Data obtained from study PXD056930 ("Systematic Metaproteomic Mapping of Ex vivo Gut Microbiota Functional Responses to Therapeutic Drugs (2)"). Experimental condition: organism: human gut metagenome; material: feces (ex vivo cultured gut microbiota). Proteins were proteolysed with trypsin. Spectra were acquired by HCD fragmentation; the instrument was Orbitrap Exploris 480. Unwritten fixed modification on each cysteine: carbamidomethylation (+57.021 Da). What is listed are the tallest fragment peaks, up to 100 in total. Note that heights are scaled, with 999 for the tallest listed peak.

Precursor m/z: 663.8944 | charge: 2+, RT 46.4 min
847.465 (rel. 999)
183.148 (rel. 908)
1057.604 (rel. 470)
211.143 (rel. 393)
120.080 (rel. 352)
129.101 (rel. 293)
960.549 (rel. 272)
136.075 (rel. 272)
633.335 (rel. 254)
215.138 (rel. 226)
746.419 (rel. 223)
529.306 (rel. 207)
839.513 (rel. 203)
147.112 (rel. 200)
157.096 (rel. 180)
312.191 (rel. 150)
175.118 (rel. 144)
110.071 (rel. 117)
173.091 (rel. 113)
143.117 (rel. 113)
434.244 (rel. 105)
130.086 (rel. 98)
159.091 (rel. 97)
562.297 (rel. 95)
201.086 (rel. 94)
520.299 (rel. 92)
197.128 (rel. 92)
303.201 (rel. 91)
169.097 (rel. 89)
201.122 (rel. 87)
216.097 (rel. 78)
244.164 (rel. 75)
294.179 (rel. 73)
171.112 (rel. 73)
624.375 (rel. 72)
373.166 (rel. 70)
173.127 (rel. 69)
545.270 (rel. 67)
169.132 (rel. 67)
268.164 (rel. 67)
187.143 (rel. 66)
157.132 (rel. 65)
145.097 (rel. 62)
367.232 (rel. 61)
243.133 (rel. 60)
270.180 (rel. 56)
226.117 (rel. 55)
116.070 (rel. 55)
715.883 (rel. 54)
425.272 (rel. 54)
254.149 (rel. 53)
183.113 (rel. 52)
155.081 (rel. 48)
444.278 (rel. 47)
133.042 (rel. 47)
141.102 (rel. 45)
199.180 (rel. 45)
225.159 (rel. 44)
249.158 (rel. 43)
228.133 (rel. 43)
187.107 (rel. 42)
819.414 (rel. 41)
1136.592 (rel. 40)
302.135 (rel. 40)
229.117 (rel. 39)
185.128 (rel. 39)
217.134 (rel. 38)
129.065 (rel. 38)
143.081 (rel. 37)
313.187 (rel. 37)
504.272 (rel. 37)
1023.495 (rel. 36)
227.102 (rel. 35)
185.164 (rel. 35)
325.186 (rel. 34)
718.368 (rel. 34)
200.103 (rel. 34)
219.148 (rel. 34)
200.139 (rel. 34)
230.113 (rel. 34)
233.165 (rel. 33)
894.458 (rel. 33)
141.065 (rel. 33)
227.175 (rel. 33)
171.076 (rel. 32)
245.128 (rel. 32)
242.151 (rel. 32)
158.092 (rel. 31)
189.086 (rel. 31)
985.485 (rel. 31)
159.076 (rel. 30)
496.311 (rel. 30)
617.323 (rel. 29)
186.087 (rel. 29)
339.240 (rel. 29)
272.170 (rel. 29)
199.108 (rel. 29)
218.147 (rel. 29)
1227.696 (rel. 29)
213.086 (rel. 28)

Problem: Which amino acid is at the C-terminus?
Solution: It is lysine (K).

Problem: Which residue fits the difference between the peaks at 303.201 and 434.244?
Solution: Observed 131.043, residue mass 131.040, matched to methionine (M).

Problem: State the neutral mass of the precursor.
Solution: That works out to 1325.774 Da: (m/z − 1.00728) × 2.

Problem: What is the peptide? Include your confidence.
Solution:
#1 VGLPITLAQMGVK (99%)

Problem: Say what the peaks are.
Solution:
mz,ion
129.101,a_2
130.086,y_1-NH3
147.112,y_1
157.096,b_2
268.164,int GLP
270.180,b_3
294.179,int PIT-H2O
303.201,y_3
312.191,int PIT
313.187,int LAQ
367.232,b_4
425.272,int LPIT
434.244,y_4
496.311,int PITLA
520.299,y_10-H2O^2
529.306,y_10^2
545.270,y_5-NH3
562.297,y_5
633.335,y_6
746.419,y_7
847.465,y_8
960.549,y_9
1057.604,y_10
1227.696,y_12

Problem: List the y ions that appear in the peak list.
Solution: y1, y3, y4, y5, y6, y7, y8, y9, y10 and y12.

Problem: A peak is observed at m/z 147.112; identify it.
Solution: The signal at m/z 147.112 is annotated y_1: the last residue (K), charge 1+.

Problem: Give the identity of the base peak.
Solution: At m/z 847.465: y_8, corresponding to the last 8 residues (TLAQMGVK), charge 1+.